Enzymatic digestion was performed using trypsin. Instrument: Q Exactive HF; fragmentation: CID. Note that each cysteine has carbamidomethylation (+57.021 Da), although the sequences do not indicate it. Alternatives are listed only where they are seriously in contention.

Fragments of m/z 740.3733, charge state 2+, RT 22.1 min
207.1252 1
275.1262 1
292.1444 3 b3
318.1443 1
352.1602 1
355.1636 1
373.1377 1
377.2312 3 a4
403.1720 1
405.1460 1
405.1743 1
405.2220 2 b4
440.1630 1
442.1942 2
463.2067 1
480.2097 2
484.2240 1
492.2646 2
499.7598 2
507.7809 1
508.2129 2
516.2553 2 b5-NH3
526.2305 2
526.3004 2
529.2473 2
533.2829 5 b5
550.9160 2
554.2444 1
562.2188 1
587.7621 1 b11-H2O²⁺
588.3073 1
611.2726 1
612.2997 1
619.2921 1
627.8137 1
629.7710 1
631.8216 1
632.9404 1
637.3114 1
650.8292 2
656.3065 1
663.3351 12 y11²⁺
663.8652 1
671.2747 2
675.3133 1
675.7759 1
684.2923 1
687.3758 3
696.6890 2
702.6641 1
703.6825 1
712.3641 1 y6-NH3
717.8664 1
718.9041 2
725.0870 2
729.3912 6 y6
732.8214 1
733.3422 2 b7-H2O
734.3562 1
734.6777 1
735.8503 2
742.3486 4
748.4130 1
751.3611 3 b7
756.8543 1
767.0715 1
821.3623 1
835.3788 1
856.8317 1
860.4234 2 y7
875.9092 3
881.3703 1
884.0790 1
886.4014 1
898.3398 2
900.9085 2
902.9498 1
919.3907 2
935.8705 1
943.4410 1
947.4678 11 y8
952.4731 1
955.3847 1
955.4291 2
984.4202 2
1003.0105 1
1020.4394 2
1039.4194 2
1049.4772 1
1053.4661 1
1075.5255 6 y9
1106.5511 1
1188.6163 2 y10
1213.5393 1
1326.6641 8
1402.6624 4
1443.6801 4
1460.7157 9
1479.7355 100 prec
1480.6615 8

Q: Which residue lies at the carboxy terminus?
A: That is arginine (R).

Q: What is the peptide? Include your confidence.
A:
#1 GPHLQSMPSEQIR (99%)

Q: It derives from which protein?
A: Eukaryotic translation initiation factor 3 subunit A (Eif3a, P23116), residues 508 to 520.